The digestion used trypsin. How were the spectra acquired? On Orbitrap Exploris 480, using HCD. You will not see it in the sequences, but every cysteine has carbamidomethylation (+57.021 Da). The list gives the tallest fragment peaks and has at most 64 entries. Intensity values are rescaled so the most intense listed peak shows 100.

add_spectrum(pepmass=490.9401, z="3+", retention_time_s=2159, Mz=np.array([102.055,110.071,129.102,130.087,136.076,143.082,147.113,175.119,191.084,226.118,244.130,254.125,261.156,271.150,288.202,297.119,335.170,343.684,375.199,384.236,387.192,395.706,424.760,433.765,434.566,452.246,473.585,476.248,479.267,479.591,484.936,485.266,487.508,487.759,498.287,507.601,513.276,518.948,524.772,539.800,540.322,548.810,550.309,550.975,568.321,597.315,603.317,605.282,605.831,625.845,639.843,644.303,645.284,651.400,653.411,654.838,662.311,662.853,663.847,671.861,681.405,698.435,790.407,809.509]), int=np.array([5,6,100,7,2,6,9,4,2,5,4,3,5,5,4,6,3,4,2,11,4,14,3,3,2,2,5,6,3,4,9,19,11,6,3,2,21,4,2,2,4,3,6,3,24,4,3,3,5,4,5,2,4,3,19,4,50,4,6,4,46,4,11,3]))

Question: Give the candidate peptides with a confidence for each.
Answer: {"NRLPSLKGETNNK": 0.99}

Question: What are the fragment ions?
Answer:
mz,ion
102.055,immonium E
129.102,y1-H2O
130.087,y1-NH3
147.113,y1
244.130,y2-NH3
254.125,b2-NH3
261.156,y2
271.150,b2
375.199,y3
384.236,b3
387.192,y7-NH3 2+
395.706,y7 2+
424.760,b8-H2O 2+
433.765,b8 2+
452.246,y8 2+
476.248,y4
484.936,parent-H2O 3+
485.266,parent-NH3 3+
498.287,b9 2+
539.800,b10-H2O 2+
540.322,a5
548.810,b10 2+
550.309,b5-H2O
568.321,b5
597.315,b11-NH3 2+
605.831,b11 2+
644.303,y6-H2O
645.284,y6-NH3
653.411,a6
662.311,y6
662.853,b12 2+
681.405,b6
790.407,y7

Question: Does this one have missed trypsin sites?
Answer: Yes, 2: after R2 and K7.

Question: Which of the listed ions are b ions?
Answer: b2, b3, b5, b6, b8, b9, b10, b11 and b12.

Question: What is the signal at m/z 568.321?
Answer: m/z 568.321, ion b5, the first 5 residues (NRLPS), charge 1+.

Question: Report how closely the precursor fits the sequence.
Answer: Against the calculated m/z of 490.9390, the error is +2.3 ppm.